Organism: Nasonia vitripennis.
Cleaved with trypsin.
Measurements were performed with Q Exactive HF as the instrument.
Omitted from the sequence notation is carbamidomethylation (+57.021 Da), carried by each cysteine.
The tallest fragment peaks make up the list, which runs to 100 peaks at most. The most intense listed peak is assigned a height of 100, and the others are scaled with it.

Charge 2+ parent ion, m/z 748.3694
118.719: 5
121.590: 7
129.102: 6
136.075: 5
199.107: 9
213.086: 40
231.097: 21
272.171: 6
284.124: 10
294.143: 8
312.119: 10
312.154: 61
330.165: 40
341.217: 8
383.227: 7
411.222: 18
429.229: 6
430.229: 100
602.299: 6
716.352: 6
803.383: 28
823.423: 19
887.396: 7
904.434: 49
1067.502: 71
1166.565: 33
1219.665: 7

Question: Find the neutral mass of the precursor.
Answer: 1494.724 Da, the result of (m/z minus 1.00728) times 2.

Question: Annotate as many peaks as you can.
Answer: 430.229 -> y4 | 716.352 -> y7 | 803.383 -> y8 | 904.434 -> y9 | 1067.502 -> y10 | 1166.565 -> y11 | 231.097 -> b2 | 330.165 -> b3 | 429.229 -> b4 | 129.102 -> y1-H2O | 887.396 -> y9-NH3 | 213.086 -> b2-H2O | 312.154 -> b3-H2O | 411.222 -> b4-H2O | 284.124 -> PGE internal | 136.075 -> imm. Y

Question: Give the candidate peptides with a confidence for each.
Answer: ETVVYTSNTAPGEK
Confidence in the match: 0.99

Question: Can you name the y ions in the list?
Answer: y4, y7, y8, y9, y10 and y11.